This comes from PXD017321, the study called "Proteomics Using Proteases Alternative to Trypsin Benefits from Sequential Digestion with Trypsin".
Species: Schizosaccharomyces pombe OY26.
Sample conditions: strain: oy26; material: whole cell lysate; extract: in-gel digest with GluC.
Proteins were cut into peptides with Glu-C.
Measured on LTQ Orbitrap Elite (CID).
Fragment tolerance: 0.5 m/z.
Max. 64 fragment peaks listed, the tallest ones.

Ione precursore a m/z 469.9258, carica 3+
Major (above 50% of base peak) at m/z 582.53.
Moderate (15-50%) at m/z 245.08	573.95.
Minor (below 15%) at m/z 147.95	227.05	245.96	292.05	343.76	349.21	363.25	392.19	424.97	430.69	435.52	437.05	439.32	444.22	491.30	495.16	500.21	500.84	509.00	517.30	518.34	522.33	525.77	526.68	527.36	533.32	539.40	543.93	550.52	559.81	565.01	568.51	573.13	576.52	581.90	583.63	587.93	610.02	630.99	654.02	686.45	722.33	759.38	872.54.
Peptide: KAGGKAVIYQFPE
ID confidence: very likely
Theoretical neutral mass: 1406.7558 Da; Error: -0.2 ppm; Cleavages seen: 4 of 12; Order taken from the database: K1-G3, G4-Q10
Fragment matches:
* 227.05 = y2-H2O
* 245.08 = y2
* 392.19 = y3
* 509.00 = b10^2
* 576.52 = y10^2
* 582.53 = b11^2
* 630.99 = b12^2